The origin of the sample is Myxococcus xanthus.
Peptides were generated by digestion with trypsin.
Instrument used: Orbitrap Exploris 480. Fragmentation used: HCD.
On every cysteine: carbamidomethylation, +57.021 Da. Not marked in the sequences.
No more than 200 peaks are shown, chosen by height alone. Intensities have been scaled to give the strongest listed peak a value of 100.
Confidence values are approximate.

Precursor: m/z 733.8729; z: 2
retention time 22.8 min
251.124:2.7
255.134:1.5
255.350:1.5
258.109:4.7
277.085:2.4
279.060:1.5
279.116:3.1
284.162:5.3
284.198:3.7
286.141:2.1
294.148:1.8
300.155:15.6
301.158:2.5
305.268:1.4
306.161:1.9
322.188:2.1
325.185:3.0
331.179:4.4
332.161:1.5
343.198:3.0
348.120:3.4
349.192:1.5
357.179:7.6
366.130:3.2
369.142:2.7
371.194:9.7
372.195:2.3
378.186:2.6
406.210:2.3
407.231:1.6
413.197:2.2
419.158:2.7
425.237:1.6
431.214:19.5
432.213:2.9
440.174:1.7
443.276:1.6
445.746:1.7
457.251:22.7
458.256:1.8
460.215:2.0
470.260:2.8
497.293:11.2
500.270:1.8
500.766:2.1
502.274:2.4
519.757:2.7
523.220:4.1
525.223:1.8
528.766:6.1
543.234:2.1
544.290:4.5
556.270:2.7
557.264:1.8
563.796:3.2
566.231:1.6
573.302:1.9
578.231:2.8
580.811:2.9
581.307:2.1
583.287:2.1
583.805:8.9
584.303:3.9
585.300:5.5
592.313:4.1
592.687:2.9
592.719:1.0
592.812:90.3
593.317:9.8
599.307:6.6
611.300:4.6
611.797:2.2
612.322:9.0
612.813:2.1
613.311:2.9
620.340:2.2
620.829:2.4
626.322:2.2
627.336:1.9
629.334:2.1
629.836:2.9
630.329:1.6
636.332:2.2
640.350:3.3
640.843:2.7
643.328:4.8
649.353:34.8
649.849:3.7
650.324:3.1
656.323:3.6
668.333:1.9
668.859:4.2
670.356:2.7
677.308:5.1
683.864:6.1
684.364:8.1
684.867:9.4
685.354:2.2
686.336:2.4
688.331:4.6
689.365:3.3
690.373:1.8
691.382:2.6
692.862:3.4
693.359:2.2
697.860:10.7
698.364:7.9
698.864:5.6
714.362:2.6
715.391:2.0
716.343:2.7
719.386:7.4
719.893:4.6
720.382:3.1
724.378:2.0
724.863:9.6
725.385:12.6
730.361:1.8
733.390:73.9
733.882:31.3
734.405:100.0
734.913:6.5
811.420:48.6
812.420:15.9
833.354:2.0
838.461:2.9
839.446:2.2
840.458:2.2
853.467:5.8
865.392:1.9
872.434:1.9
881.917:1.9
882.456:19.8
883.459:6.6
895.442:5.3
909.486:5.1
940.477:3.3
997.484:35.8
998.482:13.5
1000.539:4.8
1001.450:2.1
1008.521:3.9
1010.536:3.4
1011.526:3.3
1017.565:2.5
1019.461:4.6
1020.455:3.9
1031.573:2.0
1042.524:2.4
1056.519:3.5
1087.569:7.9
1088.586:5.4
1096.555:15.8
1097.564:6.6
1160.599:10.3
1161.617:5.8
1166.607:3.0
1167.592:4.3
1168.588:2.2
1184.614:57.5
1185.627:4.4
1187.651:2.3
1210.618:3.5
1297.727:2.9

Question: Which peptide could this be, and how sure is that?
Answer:
  LDAAVDAPAWPGAGR [0.99]

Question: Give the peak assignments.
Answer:
811.420,y8
997.484,y10
457.251,y5
882.456,y9
812.420,y8 13C
1096.555,y11
300.155,b3
998.482,y10 13C
371.194,b4
724.863,precursor-H2O++
357.179,int(DAAV)
883.459,y9 13C
1097.564,y11 13C
643.328,y6
258.109,int(DAA)
611.300,y13-NH3++
1167.592,y12
656.323,b7
343.198,a4
470.260,b5
714.362,y7
301.158,b3 13C
406.210,y8++
372.195,b4 13C
1168.588,y12 13C
611.797,y13-NH3++ 13C
286.141,int(AVD)
458.256,y5 13C
Another precursor seems to contribute: VALPSFQLDGHRK, charge 2, m/z 734.41; its peaks: b3 284.198, y4 497.293, y5 612.322, y7 853.467, y9 1087.569, y10 1184.614